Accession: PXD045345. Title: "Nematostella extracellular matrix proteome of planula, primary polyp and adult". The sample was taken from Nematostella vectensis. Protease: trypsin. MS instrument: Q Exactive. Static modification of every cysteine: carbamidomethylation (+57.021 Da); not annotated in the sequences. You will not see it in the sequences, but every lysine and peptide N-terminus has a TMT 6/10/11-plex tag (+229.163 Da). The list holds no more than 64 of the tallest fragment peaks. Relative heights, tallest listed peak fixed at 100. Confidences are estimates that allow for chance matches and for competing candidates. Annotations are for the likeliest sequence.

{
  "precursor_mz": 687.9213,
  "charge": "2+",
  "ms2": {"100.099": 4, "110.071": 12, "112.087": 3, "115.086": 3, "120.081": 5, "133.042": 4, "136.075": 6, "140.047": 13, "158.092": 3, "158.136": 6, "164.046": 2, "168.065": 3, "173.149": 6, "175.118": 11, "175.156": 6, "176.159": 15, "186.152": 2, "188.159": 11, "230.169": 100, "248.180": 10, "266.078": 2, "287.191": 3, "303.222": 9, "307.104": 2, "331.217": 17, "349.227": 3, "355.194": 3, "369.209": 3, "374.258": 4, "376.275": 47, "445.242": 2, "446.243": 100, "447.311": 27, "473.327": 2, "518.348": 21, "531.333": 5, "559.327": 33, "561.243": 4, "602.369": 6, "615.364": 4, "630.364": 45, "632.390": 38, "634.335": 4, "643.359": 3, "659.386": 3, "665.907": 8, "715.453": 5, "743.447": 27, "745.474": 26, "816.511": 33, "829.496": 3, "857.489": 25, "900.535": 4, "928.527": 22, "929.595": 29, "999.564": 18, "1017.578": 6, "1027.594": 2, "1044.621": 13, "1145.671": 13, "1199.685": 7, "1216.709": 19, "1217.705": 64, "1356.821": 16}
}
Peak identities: y1 376.275, y2 447.311, y3 518.348, y4 632.390, y5 745.474, y6 816.511, y7 929.595, y8 1044.621, b1 331.217, b2 446.243, b3 559.327, b4 630.364, b5 743.447, b6 857.489, b7 928.527, b8 999.564, y4-NH3 615.364, y8-NH3 1027.594, a1 303.222, a3 531.333, a4 602.369, a5 715.453, a6 829.496, a7 900.535, tag ion 230.169
Best match: TDIALNAAK (confident, 99%)
Molecular formula: C55[13C]8H109N13[15N]2O18; Calculated mass: 1373.8284 Da; Bond coverage: 8 of 8; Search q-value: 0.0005; Source protein: VWFA domain-containing protein (NEMVEDRAFT_v1g245503, A7SIL2); Position in protein: 167-175; Organism: Nematostella vectensis; Residues whose order the peaks leave open: none